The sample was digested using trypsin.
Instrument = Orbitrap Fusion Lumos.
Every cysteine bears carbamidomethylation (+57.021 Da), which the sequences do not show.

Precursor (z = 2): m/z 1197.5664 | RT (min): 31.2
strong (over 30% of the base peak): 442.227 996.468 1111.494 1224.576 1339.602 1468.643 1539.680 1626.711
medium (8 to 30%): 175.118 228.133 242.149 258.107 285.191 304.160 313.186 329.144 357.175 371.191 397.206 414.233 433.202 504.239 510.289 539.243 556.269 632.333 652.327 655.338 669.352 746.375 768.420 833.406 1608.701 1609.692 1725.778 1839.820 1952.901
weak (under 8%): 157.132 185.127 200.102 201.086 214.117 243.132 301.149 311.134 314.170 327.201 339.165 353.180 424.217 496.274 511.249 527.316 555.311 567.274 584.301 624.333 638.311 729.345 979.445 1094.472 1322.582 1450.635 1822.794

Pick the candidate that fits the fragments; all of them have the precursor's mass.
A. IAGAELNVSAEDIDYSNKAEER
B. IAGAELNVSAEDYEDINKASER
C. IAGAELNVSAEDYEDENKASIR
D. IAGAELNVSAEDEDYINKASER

Option A. b and y ions matched in the spectrum: 24 for A, 17 for B, 16 for C and 17 for D.

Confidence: 99%
Labelled peaks:
157.132	a2
175.118	y1
185.127	b2
200.102	int. AGA
201.086	int. AE
214.117	int. NV
228.133	int. LN
242.149	b3
243.132	int. EL
258.107	int. GAE
285.191	a4
301.149	int. NVS
304.160	y2
313.186	b4
314.170	int. AEL
327.201	int. LNV
329.144	int. AGAE
339.165	int. ELN-18
357.175	int. ELN
371.191	int. GAEL
414.233	a5
424.217	b5-18
433.202	y3
442.227	b5
504.239	y4
527.316	a6
555.311	b6
632.333	y5
652.327	b7-17
669.352	b7
729.345	y6-17
746.375	y6
768.420	b8
833.406	y7
979.445	y8-17
996.468	y8
1094.472	y9-17
1111.494	y9
1224.576	y10
1322.582	y11-17
1339.602	y11
1450.635	y12-18
1468.643	y12
1539.680	y13
1608.701	y14-18
1609.692	y14-17
1626.711	y14
1725.778	y15
1822.794	y16-17
1839.820	y16
1952.901	y17